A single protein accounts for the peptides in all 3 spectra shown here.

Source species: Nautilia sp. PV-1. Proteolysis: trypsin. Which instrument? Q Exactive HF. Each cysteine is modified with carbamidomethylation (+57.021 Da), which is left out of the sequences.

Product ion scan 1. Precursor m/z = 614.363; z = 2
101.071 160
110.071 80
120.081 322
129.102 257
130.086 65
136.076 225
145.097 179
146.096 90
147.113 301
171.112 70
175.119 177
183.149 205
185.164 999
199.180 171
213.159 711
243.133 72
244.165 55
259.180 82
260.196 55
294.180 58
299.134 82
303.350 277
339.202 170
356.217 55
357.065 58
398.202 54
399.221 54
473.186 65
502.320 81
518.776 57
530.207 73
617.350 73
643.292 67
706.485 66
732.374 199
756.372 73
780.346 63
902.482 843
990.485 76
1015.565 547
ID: VLIGLDDELLK (0.99)
Annotated peaks: 129.102 -> y1-H2O; 130.086 -> y1-NH3; 147.113 -> y1; 171.112 -> int(IG); 185.164 -> a2; 213.159 -> b2; 243.133 -> int(EL); 260.196 -> y2; 356.217 -> int(ELL); 399.221 -> int(IGLD); 473.186 -> int(LDDE); 502.320 -> y4; 617.350 -> y5; 732.374 -> y6; 902.482 -> y8; 1015.565 -> y9

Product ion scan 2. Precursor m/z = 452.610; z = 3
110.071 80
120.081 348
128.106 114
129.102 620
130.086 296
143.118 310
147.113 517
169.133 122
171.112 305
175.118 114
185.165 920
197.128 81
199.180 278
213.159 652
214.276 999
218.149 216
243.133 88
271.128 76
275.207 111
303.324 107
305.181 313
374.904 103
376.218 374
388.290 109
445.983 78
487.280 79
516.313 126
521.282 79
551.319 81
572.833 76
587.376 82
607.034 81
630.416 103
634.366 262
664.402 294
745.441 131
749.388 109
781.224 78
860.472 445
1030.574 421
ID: VLIGLDDELLKK (0.99)
Annotated peaks: 129.102 -> y1-H2O; 130.086 -> y1-NH3; 147.113 -> y1; 185.165 -> a2; 213.159 -> b2; 275.207 -> y2; 388.290 -> y3; 487.280 -> y8 2+; 630.416 -> y5; 745.441 -> y6; 860.472 -> y7; 1030.574 -> y9

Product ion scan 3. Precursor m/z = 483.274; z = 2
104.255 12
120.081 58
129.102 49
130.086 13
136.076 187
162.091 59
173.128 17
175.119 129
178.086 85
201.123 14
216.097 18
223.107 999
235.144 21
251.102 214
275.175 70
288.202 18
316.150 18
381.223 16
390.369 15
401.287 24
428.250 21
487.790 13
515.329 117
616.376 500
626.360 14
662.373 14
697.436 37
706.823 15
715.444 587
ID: SYVTNLLR (0.99)
Annotated peaks: 136.076 -> immonium Y; 173.128 -> int(VT-CO); 175.119 -> y1; 201.123 -> int(VT); 216.097 -> int(TN); 223.107 -> a2; 251.102 -> b2; 288.202 -> y2; 401.287 -> y3; 428.250 -> int(VTNL); 515.329 -> y4; 616.376 -> y5; 697.436 -> y6-H2O; 715.444 -> y6

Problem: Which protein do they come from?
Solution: Stage 0 sporulation protein j (NAMH_0316, B9L7Y1, Nautilia profundicola).

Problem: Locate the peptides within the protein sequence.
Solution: SYVTNLLR (155-162), VLIGLDDELLK (186-196), VLIGLDDELLKK (186-197).

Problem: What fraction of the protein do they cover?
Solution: covered=20; length=277 residues; coverage=7%